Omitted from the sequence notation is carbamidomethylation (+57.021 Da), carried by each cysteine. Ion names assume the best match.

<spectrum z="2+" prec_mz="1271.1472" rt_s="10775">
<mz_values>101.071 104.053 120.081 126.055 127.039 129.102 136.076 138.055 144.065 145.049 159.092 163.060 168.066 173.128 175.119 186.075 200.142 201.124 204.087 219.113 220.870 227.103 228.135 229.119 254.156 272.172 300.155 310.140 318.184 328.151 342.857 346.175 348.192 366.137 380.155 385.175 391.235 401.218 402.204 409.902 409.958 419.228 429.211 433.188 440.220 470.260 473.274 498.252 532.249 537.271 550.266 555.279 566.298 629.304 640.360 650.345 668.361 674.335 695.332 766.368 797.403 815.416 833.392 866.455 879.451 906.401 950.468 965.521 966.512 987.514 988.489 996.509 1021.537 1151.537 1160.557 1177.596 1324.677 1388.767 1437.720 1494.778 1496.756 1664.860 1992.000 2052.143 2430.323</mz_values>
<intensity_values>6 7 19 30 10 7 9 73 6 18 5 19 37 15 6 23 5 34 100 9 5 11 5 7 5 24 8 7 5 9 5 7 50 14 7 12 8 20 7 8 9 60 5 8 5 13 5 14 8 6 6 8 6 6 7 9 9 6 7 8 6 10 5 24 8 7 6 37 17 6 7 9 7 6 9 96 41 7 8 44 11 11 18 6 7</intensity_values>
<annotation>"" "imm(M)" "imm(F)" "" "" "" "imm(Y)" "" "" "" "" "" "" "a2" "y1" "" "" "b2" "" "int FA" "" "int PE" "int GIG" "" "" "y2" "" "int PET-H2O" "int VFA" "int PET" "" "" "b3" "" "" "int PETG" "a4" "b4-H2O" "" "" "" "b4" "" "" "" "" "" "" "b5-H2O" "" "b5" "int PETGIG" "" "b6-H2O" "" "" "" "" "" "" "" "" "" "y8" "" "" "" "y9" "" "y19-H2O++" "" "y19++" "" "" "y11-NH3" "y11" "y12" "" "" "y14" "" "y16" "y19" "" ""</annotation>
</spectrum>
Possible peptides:
* TVFAMPETGIGLFPDVGGGYFLPR (prob. 0.99)
Modifications: none
Chemical formula: C120H177N27O32S
Bonds covered: 12 of 23
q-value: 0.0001
Protein: 3-hydroxyisobutyryl-CoA hydrolase, mitochondrial (DPMN_075014, A0A9D3YKW2)

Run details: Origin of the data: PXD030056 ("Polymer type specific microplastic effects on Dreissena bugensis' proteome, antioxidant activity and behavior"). The material is from Dreissena rostriformis bugensis. Recorded for this sample: material: digestive gland. Peptides were produced with trypsin as the protease. The measurements were made on Q Exactive HF-X.